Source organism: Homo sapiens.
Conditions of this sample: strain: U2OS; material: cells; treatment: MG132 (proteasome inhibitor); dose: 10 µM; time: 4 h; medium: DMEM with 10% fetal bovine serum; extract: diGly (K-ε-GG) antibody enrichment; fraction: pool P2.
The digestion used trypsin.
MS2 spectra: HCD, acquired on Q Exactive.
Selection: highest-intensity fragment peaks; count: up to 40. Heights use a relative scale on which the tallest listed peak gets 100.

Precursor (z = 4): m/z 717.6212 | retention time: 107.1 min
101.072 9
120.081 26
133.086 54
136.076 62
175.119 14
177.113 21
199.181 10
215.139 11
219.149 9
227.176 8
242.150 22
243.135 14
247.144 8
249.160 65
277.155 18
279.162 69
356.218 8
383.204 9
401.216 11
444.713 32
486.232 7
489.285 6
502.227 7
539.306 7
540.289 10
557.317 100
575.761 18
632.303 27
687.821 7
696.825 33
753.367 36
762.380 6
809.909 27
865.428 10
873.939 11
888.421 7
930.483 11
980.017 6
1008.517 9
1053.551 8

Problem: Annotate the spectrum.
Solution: y1 at 175.119 | y4 at 557.317 | y4++ at 279.162 | y7 at 888.421 | y7++ at 444.713 | y8++ at 502.227 | y9++ at 575.761 | y10++ at 632.303 | y11++ at 696.825 | y12++ at 753.367 | y13++ at 809.909 | y14++ at 873.939 | y15++ at 930.483 | y16++ at 980.017 | y17++ at 1053.551 | b2 at 277.155 | b5 at 762.380 | b7 at 1008.517 | y4-H2O at 539.306 | y4-NH3 at 540.289 | y11-H2O++ at 687.821 | y14-NH3++ at 865.428 | a2 at 249.160 | int(LL-CO) at 199.181 | int(LE-CO) at 215.139 | int(FV-CO) at 219.149 | int(LL) at 227.176 | int(LQ) at 242.150 | int(LE) at 243.135 | int(FV) at 247.144 | int(LLE) at 356.218 | int(PRE) at 383.204 | int(DQK(+114.04)) at 486.232 | int(K(+114.04)FV) at 489.285 | Q immonium at 101.072 | F immonium at 120.081 | Y immonium at 136.076

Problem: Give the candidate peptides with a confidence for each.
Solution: YIDQK(+114.04)FVLQLLELFDSEDPRER - high, 99%

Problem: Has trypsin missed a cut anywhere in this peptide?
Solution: 1; cleavage was missed after R20.

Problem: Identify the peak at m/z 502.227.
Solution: m/z 502.227 is y8++: the last 8 residues (DSEDPRER), charge 2+.

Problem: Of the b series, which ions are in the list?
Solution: b2, b5 and b7.